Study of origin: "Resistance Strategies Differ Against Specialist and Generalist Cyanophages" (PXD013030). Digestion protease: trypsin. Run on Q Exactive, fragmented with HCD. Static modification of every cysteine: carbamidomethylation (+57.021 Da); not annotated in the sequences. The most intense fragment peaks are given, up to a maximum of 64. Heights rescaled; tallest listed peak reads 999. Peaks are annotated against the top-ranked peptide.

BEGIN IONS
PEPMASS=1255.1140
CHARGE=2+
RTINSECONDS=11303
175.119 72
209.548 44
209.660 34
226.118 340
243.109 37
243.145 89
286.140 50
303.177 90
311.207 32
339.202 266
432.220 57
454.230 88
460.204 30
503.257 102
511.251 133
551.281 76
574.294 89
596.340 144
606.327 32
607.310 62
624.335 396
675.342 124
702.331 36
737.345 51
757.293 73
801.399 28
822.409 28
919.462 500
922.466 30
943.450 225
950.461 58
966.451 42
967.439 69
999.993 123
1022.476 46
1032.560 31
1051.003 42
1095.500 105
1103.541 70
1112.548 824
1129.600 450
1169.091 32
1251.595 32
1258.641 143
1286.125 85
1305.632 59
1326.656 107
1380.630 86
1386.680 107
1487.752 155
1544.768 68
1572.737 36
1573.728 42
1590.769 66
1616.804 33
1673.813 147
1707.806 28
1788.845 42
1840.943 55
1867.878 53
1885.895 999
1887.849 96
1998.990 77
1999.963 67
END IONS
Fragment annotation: [(175.119, "y1 +R"), (303.177, "y2 +Q"), (432.220, "y3 +E"), (503.257, "y4 +A"), (574.294, "y5 +A"), (675.342, "y6 +T"), (822.409, "y7 +F"), (919.462, "y8 +P"), (1129.600, "y10 +PL"), (1258.641, "y11 +E"), (1487.752, "y13 +TQ"), (1616.804, "y14 +E"), (1673.813, "y15 +G"), (1788.845, "y16 +D"), (1885.895, "y17 +P"), (943.450, "y17^2+"), (1998.990, "y18 +L"), (999.993, "y18^2+"), (1112.548, "y20^2+ +PQ"), (1169.091, "y21^2+ +L"), (286.140, "b3 +DGL"), (511.251, "b5 +PQ"), (624.335, "b6 +L"), (1022.476, "b10"), (1251.595, "b12 +TQ"), (1380.630, "b13 +E"), (1590.769, "b15 +PL"), (1867.878, "y17-H2O"), (1103.541, "y20-H2O^2+"), (606.327, "b6-H2O"), (607.310, "b6-NH3"), (1573.728, "b15-NH3"), (596.340, "a6"), (226.118, "PQ internal"), (339.202, "LPQ internal"), (454.230, "QLPD internal"), (551.281, "PQLPD internal")]
Leading candidate: DGLPQLPDGETQEPLPFTAAEQR
Confidence: 0.99
Alternatives: none close
Monoisotopic mass: 2508.2132 Da; Error: +0.1 ppm; Explained intensity: 80%; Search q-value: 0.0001; Precursor neutral mass: 2508.213 Da; Residues whose order the peaks leave open: D1-G2, P4-Q5, T11-Q12, P14-L15